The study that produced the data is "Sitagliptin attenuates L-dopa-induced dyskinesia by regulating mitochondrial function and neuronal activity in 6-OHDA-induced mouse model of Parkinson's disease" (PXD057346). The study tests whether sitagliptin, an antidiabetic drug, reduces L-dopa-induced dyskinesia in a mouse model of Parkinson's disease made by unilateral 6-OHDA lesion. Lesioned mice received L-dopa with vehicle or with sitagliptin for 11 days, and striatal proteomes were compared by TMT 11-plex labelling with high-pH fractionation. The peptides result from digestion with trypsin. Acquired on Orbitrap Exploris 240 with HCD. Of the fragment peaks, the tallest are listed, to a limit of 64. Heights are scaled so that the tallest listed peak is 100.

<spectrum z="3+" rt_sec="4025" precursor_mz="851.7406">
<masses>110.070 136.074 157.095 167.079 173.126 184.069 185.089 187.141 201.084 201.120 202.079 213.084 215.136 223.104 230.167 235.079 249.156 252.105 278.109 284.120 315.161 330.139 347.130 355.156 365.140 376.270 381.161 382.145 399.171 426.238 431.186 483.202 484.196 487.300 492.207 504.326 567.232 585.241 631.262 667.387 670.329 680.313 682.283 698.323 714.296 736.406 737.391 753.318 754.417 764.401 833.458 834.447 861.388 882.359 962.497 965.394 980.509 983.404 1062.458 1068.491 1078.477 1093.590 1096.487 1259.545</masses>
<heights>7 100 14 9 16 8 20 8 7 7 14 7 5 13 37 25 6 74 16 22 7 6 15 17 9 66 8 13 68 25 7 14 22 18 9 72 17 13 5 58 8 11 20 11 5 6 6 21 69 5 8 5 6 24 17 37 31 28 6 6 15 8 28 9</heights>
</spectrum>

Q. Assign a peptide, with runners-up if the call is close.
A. NHFPGEAETLYNSLEPSYQK[TMT6plex], firm

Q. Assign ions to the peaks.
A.
- immonium H, 110.070
- immonium Y, 136.074
- internal-PS-CO, 157.095
- internal-PS-H2O, 167.079
- internal-SL-CO, 173.126
- internal-NS-H2O, 184.069
- internal-PS, 185.089
- internal-TL-CO, 187.141
- internal-EA, 201.084
- internal-SL, 201.120
- internal-NS, 202.079
- internal-TL, 215.136
- tag ion, 230.167
- b2-NH3, 235.079
- b2, 252.105
- internal-YN, 278.109
- internal-PGE, 284.120
- internal-NSL, 315.161
- internal-YNS-H2O, 347.130
- internal-PGEA, 355.156
- internal-YNS, 365.140
- y1, 376.270
- b3-H2O, 381.161
- b3-NH3, 382.145
- b3, 399.171
- y5(2+), 426.238
- internal-FPGE, 431.186
- b9-H2O(2+), 483.202
- internal-PGEAE, 484.196
- y2-NH3, 487.300
- b9(2+), 492.207
- y2, 504.326
- internal-PGEAET, 585.241
- y3, 667.387
- b6, 682.283
- y4-H2O, 736.406
- y4-NH3, 737.391
- b7, 753.318
- y4, 754.417
- y5-H2O, 833.458
- y5-NH3, 834.447
- b8, 882.359
- y6-H2O, 962.497
- b9-H2O, 965.394
- y6, 980.509
- b9, 983.404
- a10, 1068.491
- b10-H2O, 1078.477
- y7, 1093.590
- b10, 1096.487
- b11, 1259.545